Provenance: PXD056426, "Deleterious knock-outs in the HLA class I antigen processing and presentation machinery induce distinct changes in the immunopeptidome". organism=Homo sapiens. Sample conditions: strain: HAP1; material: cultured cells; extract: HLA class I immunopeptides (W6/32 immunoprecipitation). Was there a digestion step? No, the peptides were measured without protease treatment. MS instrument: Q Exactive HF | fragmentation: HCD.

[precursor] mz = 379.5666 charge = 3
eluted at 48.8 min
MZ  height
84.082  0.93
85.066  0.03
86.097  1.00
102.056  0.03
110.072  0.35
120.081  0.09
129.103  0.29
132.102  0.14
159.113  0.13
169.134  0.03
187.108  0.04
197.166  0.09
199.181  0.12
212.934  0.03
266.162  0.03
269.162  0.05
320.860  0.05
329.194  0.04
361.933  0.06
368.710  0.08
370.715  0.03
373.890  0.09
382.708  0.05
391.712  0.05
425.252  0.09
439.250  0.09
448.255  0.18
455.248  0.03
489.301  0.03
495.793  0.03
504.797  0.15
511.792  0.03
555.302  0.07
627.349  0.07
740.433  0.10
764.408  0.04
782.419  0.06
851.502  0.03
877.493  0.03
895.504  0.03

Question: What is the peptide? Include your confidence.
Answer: KIIERLDHL
Match confidence: 99%

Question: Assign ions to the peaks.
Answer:
84.082,immonium K-NH3
86.097,immonium L/I
102.056,immonium E
110.072,immonium H
132.102,y1
169.134,b3-H2O²⁺
269.162,y2
373.890,prec-NH3³⁺
382.708,y6-H2O²⁺
391.712,y6²⁺
439.250,y7-H2O²⁺
448.255,y7²⁺
495.793,y8-H2O²⁺
504.797,y8²⁺
764.408,y6-H2O
782.419,y6
851.502,b7-NH3
877.493,y7-H2O
895.504,y7

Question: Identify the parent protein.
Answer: Polypeptide N-acetylgalactosaminyltransferase 18 (GALNT18, Q6P9A2), residues 61 to 69.

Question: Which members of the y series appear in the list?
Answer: y1, y2, y6, y7 and y8.

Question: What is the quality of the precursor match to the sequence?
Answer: Referenced to the computed m/z of 379.5644, the error is +5.8 ppm.

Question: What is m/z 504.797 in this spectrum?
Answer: The signal at m/z 504.797 corresponds to y8²⁺, namely the last 8 residues (IIERLDHL), charge 2+.